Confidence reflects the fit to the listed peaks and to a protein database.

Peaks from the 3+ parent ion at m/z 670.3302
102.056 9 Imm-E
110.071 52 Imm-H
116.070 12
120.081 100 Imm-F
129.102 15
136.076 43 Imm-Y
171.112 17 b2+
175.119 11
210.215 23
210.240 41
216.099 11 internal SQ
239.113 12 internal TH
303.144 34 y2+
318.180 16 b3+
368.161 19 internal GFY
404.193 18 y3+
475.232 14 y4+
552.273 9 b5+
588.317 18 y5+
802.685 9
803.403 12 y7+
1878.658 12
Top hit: LGFYAPTAGQEASQIATHF 90%
Modifications: none
Elemental formula: C92H133N23O28
Theoretical neutral mass: 2007.9690 Da
Error: -0.1 ppm
Bonds covered: 8 of 18
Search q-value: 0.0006
Protein match: Pyruvate dehydrogenase E1 component subunit alpha (pdhA, P21881)
Location: 75-93
Precursor neutral mass: 2007.969 Da
Specificity: one end was not made by the enzyme

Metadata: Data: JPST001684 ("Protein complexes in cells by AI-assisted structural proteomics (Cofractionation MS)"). Sample origin: Bacillus subtilis subsp. subtilis str. 168. Conditions of this sample: strain: 168. The peptides result from digestion with trypsin. Which instrument? Q Exactive.